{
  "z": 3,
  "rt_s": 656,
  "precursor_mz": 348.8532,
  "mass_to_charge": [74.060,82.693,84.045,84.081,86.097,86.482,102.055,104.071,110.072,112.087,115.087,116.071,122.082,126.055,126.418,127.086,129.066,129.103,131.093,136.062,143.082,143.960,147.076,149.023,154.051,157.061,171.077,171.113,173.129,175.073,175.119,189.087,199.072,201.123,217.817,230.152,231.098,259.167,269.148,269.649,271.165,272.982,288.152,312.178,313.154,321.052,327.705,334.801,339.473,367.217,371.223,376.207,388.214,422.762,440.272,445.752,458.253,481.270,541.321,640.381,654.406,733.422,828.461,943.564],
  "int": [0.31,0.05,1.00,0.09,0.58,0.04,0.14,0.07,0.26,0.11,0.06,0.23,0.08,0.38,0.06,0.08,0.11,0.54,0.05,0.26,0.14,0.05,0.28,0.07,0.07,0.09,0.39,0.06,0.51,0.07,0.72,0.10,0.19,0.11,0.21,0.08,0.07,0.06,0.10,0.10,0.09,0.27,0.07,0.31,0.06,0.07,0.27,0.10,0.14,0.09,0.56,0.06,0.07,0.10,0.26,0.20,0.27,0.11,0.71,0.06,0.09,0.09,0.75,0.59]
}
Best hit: ESSSLTKHR - 99%
Chemical formula: C42H73N15O16
Calculated monoisotopic mass: 1043.5360 Da
Explained intensity: 51%
Bond coverage: 8 of 8
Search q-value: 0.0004
Measured neutral mass: 1043.538 Da
Stretches of unproven order: none
Ions assigned:
84.045	imm(E-H2O)
828.461	y7
175.119	y1
541.321	y4
86.097	imm(L/I)
371.223	y6++
74.060	imm(T)
312.178	y2
327.705	y5++
458.253	y8++
440.272	y3
110.072	imm(H)
199.072	b2-H2O
102.055	a1
112.087	imm(R-NH3)
189.087	a2
271.165	y4++
84.081	imm(K-NH3)
654.406	y5

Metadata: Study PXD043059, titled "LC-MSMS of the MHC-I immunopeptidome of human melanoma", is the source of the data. Organism(s): Homo sapiens. Conditions of this sample: extract: MHC class I immunoprecipitated peptides. Protease: none. For these measurements the instrument was orbitrap.